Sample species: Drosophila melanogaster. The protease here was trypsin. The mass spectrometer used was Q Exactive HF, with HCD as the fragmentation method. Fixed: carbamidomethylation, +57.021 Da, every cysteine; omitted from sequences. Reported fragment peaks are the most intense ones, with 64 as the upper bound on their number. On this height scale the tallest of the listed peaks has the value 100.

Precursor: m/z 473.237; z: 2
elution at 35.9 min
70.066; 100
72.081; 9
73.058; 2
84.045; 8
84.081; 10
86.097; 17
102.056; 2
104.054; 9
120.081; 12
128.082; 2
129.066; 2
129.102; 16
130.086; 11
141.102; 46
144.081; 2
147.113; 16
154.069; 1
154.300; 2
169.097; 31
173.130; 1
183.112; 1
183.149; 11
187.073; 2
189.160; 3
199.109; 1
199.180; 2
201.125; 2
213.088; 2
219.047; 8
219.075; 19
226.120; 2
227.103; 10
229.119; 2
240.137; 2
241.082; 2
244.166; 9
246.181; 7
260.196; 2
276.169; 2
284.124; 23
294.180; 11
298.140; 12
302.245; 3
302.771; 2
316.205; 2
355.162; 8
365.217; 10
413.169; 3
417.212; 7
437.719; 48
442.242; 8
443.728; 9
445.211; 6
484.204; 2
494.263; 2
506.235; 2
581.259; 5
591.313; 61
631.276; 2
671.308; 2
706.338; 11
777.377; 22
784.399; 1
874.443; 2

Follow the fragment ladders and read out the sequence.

The precursor appears at m/z 473.237 with charge 2+; its neutral mass is 944.459 Da.

y ladder (C-terminus first), start = water + proton (19.018):
y1 147.113: +128.095 = K
y2 294.180: +147.067 = F
y3 365.217: +71.037 = A
y4 494.263: +129.046 = E
y5 591.313: +97.050 = P
y6 706.338: +115.025 = D
y7 777.377: +71.039 = A
y8 874.443: +97.066 = P
Subtracting the last y ion from MH+: 71.02 = A

The b series goes from the N-terminus, and its starting value is a proton (1.007):
b2 169.097: +168.090 = a mass that would fit A + P
b3 240.137: +71.040 = A
b4 355.162: +115.025 = D
b6 581.259: +226.097 = a mass that would fit E + P
Between the last b ion and the whole peptide (MH+ - H2O): 346.20 = an unresolved gap

The peptide matched here is APADPEAFK; its mass is calculated as 944.460 Da.

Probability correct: 99%
Peak assignments:
147.113: y1
294.180: y2
365.217: y3
494.263: y4
591.313: y5
706.338: y6
777.377: y7
874.443: y8
437.719: y8 2+
169.097: b2
240.137: b3
355.162: b4
581.259: b6
129.102: y1-H2O
130.086: y1-NH3
276.169: y2-H2O
141.102: a2
187.073: AD internal
199.109: PE-CO internal
213.088: DP internal
227.103: PE internal
284.124: PAD internal
298.140: PEA internal
413.169: ADPE internal
445.211: PEAF internal
70.066: immonium P
84.045: immonium E-H2O
84.081: immonium K-NH3
102.056: immonium E
120.081: immonium F